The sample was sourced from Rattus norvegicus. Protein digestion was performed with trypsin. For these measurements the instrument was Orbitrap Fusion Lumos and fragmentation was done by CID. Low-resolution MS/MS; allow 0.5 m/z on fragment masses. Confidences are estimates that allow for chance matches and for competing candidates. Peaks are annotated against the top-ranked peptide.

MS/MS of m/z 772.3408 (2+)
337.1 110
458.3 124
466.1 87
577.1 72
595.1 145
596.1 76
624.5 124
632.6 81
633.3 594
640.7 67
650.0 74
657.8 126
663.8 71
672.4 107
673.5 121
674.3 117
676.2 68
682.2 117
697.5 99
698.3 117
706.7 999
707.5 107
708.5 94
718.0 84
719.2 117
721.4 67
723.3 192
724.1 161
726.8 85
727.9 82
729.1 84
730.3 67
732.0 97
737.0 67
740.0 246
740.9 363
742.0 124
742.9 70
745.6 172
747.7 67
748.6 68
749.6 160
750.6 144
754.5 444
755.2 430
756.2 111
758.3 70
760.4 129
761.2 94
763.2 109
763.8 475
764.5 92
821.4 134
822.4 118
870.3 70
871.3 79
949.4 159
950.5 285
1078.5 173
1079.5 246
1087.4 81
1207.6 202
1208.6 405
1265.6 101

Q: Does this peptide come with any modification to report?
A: Yes. On the peptide: a TMT 6/10/11-plex tag on the N-terminus and oxidation on M10.

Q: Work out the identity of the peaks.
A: 1207.6 -> b8 | 723.3 -> y6 | 1078.5 -> b7 | 949.4 -> b6 | 595.1 -> y5 | 821.4 -> b5 | 458.3 -> b2 | 337.1 -> y3 | 763.2 -> precursor-H2O++ | 466.1 -> y4 | 577.1 -> y5-H2O | 870.3 -> y7

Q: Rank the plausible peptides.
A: [TMT6plex]-EVSEFQEEGM[Oxidation]N
Match probability: 99%
Runners-up: n/a

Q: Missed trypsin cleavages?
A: No site was missed.